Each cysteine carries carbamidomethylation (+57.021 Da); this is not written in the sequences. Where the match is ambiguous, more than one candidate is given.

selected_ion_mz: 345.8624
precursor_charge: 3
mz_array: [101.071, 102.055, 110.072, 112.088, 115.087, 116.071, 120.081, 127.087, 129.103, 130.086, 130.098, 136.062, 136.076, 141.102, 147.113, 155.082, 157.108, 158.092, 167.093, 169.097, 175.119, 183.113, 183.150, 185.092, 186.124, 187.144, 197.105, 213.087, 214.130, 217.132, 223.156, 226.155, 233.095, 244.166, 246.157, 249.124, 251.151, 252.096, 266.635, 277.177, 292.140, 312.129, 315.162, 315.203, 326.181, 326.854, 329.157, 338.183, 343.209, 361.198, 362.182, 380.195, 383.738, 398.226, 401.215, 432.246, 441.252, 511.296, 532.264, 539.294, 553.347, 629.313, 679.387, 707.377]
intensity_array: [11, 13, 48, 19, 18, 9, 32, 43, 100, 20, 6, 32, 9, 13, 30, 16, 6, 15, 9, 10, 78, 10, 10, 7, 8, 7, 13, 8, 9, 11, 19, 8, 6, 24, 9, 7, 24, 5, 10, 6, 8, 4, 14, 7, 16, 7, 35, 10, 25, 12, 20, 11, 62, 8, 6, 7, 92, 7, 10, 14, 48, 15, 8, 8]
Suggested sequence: GPDGRPLPAR
P(correct): 0.99
Formula: C44H74N16O13 | Calculated monoisotopic mass: 1034.5621 Da | Matched intensity: 42% | From protein: Phenylalanine--tRNA ligase alpha subunit (NCU05095, Q1K5N8) | Residues: 359-368 | Organism: Neurospora crassa | Residues the ladder does not order: G4-R5, P6-L7
Ions assigned:
112.088  imm R-NH3
127.087  a2
155.082  b2
157.108  y1-H2O
158.092  y1-NH3
175.119  y1
246.157  y2
252.096  b3-H2O
277.177  y5++
326.181  y3-NH3
326.854  y9+++
329.157  int. DGR
338.183  b7-H2O++
343.209  y3
383.738  y7++
432.246  y8-H2O++
441.252  y8++
553.347  y5

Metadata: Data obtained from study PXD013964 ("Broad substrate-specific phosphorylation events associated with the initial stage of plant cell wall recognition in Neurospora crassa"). Species of origin: Neurospora crassa. The digestion used trypsin. Analysis was carried out on Q Exactive.